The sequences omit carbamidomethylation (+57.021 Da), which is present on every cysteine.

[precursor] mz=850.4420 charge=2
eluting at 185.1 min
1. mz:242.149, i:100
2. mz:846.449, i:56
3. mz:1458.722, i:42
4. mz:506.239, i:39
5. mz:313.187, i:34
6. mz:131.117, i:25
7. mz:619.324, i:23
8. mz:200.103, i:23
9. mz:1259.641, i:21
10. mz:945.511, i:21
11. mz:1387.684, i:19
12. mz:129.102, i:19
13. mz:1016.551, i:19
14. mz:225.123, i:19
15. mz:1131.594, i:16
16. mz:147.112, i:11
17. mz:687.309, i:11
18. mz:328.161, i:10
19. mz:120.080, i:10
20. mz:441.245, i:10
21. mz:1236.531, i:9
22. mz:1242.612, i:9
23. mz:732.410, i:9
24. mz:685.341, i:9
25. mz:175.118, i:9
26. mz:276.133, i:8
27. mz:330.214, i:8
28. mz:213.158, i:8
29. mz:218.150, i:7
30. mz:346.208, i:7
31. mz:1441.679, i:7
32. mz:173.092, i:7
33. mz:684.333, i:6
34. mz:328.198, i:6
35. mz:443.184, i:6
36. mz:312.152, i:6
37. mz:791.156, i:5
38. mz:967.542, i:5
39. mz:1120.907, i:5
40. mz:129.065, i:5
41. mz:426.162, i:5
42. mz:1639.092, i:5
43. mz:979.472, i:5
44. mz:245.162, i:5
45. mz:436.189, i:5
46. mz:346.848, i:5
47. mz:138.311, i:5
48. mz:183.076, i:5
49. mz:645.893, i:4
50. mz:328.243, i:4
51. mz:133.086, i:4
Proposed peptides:
#1 IQAQQDAVNLLCQAK | 0.99
PTMs: only the fixed ones
Chemical formula: C71H122N22O24S
Monoisotopic mass: 1698.8723 Da
Precursor mass error: -1.7 ppm
Intensity explained: 74%
Cleavages seen: 13 of 14
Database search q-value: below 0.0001
Observed mass: 1698.869 Da
Residues the ladder does not order: I1-Q2
Peak annotations: {"y1-H2O": 129.10, "y1": 147.11, "int(QA)": 200.10, "y2": 218.15, "b2-NH3": 225.12, "b2": 242.15, "b3": 313.19, "int(QAQ)": 328.16, "y3-H2O": 328.20, "y3": 346.21, "b4": 441.25, "y4": 506.24, "y5": 619.32, "b6": 684.33, "y12-H2O++": 685.34, "y6": 732.41, "y7": 846.45, "y8": 945.51, "y9": 1016.55, "y10": 1131.59, "y11-NH3": 1242.61, "y11": 1259.64, "y12": 1387.68, "y13": 1458.72}

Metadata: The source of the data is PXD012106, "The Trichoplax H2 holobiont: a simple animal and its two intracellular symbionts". The biological material was derived from Trichoplax sp. H2. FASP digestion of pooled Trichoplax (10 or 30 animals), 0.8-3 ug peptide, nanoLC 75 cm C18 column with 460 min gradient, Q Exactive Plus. The sample: material: whole animals. Proteolysis was carried out with trypsin. Frag. method: HCD.